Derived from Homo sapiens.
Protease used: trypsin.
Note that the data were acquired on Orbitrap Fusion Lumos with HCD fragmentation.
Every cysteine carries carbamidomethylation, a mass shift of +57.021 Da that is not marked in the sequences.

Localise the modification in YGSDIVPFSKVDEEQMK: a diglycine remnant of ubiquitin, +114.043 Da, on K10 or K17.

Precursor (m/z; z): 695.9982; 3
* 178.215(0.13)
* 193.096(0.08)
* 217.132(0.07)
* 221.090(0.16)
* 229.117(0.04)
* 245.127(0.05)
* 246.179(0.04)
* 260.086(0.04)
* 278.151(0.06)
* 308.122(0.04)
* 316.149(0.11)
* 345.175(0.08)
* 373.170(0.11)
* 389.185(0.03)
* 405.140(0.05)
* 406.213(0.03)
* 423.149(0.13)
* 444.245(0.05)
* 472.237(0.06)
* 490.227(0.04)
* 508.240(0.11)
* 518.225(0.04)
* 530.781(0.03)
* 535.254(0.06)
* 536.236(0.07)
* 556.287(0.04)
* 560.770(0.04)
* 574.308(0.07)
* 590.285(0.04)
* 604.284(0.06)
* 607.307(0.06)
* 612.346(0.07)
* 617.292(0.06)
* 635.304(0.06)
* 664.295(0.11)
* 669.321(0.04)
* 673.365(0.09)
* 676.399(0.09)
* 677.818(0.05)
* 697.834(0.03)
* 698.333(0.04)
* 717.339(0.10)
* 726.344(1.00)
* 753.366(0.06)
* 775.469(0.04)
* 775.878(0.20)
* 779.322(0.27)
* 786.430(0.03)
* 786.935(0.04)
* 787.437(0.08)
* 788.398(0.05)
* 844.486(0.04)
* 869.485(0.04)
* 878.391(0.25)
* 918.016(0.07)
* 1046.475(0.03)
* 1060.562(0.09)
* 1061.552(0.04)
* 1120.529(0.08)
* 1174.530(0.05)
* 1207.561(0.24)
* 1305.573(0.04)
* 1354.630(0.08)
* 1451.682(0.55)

With the modification on K10 there is a fit to y5 at 664.295, y6 at 779.322 and y7 at 878.391; with it on K17 there is not. The modified site is K10, giving YGSDIVPFSK[GG]VDEEQMK.

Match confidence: 99%
Peak annotations:
726.344 y11^2
1451.682 y11
779.322 y6
878.391 y7
1207.561 y9
775.878 y12^2
221.090 b2
423.149 b4
316.149 SDI internal
373.170 GSDI internal
664.295 y5
508.240 a5
717.339 y11-H2O^2
673.365 PFSK[GG]V internal
1354.630 y10
193.096 a2
1120.529 y8
217.132 PF-CO internal
536.236 b5
607.307 a6
617.292 b6-H2O
604.284 y9^2
278.151 y2
635.304 b6
535.254 y4
245.127 PF internal
677.818 y10^2
405.140 b4-H2O
788.398 PFSK[GG]VD internal
260.086 GSD internal
308.122 b3
560.770 y8^2
518.225 b5-H2O
229.117 DI internal
406.213 y3
389.185 y3-NH3